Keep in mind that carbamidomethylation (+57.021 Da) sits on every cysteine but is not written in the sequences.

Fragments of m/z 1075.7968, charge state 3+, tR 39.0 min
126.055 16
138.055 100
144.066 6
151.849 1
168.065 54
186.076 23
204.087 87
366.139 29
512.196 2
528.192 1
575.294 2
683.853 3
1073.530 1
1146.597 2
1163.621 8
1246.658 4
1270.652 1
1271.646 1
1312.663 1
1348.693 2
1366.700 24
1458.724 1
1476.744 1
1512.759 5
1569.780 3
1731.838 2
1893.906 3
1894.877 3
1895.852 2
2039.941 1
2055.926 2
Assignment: no peptide assigned

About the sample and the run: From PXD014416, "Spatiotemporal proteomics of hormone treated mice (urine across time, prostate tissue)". Taxon: Mus musculus. Conditions of this sample: material: prostate; treatment: untreated; time: 8 weeks. Enzyme: trypsin. Data were collected with HCD fragmentation on Q Exactive.